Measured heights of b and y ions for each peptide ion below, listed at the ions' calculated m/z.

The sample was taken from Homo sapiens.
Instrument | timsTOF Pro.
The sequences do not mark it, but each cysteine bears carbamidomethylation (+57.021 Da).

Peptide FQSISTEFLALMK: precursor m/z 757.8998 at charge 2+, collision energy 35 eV
276.134 100 b2+
278.153 61 y2+
363.166 20 b3+
391.237 54 y3+
462.274 27 y4+
476.250 59 b4+
563.282 25 b5+
575.359 4 y5+
664.330 22 b6+
722.427 39 y6+
793.373 35 b7+
851.470 18 y7+
952.517 13 y8+
1039.549 54 y9+
1053.525 26 b9+
1124.562 22 b10+
1152.633 33 y10+
1239.665 42 y11+

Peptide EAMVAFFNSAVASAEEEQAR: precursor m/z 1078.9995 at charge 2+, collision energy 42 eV
332.127 100 b3+
374.215 95 y3+
431.196 76 b4+
502.233 58 b5+
503.257 74 y4+
632.300 93 y5+
649.301 67 b6+
761.342 48 y6+
796.370 43 b7+
832.380 39 y7+
910.413 68 b8+
919.412 43 y8+
990.449 53 y9+
997.445 67 b9+
1068.482 36 b10+
1089.517 29 y10+
1160.554 73 y11+
1167.550 44 b11+
1238.587 60 b12+
1247.586 27 y12+
1361.629 47 y13+
1508.698 35 y14+

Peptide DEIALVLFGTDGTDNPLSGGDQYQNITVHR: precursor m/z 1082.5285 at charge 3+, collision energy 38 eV
245.077 41 b2+
358.161 8 b3+
429.198 49 b4+
434.243 35 y7++
512.294 28 y4+
542.282 52 b5+
625.378 37 y5+
641.350 35 b6+
665.829 22 y11++
694.339 31 y12++
737.855 100 y13++
739.421 25 y6+
754.435 27 b7+
842.924 26 y15++
899.945 60 y16++
901.503 23 b8+
957.459 33 y17++
958.524 40 b9+
1007.982 37 y18++
1094.007 28 y20++
1144.531 60 y21++
1158.601 18 y9+
1173.041 56 y22++
1174.599 16 b11+
1231.620 23 b12+
1246.575 19 y23++
1303.118 8 y24++
1352.652 35 y25++

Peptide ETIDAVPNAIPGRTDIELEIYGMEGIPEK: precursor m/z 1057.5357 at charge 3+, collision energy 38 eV
373.208 59 y3+
486.292 66 y4+
512.244 100 y9++
530.246 45 b5+
629.314 64 b6+
803.397 64 y7+
860.418 58 y8+
911.447 50 b9+
1024.531 20 b10+
1025.512 53 y18++
1074.038 67 y19++
1074.563 58 b20++
1130.580 46 y20++
1136.566 61 y10+
1156.094 68 b21++
1271.646 67 y23++

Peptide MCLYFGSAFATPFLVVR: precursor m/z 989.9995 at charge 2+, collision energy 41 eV
292.078 99 b2+
405.162 100 b3+
715.294 40 b5+
730.461 69 y6+
772.316 76 b6+
831.509 29 y7+
859.348 49 b7+
902.546 69 y8+
930.385 38 b8+
1049.614 50 y9+
1077.453 24 b9+
1120.651 46 y10+
1411.773 50 y13+